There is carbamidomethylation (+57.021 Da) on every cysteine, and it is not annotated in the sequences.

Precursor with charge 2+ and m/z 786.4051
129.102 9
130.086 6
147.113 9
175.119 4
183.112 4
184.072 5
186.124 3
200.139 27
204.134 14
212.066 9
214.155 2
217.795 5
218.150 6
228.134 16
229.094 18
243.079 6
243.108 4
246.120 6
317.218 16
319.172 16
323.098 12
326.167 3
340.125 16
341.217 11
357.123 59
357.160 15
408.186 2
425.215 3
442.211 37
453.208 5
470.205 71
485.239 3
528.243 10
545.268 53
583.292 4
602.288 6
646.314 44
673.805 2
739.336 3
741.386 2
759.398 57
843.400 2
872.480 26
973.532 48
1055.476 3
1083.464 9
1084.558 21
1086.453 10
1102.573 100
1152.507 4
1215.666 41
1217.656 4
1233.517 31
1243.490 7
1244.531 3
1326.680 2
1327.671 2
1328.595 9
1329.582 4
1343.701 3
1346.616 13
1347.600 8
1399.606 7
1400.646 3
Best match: NNQIETLLTPEGSR, 99%
Mods: none
Chemical formula: C65H110N20O25
Explained intensity: 50%
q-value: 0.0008
Protein match: Collagen alpha-2(I) chain (Col1a2, Q01149)
Neutral mass: 1570.796 Da
Peptide ends: one end was not made by the enzyme
Matched peaks: 175.119 -> y1, 212.066 -> b2-17, 229.094 -> b2, 243.108 -> internal-NQ, 319.172 -> y3, 340.125 -> b3-17, 453.208 -> b4-17, 485.239 -> internal-NQIE, 528.243 -> y5-17, 545.268 -> y5, 646.314 -> y6, 741.386 -> y7-18, 759.398 -> y7, 872.480 -> y8, 973.532 -> y9, 1084.558 -> y10-18, 1102.573 -> y10, 1215.666 -> y11, 1326.680 -> y12-17

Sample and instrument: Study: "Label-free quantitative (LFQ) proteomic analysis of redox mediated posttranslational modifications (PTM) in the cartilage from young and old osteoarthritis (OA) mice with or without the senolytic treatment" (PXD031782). The sample derives from Mus musculus. The study asks whether intra-articular senolytic treatment (UBX0101, a p53/MDM2 interaction inhibitor) changes oxidative post-translational modifications (advanced glycation and lipoxidation end products) and protein abundance in knee joint cartilage of young and aged mice with surgically induced osteoarthritis. Young (10 week) and aged (19 month) male mice received anterior cruciate ligament transection and then vehicle or UBX0101 injections, and cartilage proteins were analysed by label-free proteomics. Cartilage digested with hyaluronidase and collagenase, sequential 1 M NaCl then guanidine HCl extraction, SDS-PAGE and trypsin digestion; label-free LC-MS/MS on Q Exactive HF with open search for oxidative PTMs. Conditions of this sample: strain: C57BL/6; material: knee joint cartilage; health: osteoarthritis (anterior cruciate ligament transection). Enzyme: trypsin. These spectra were measured on Q Exactive HF.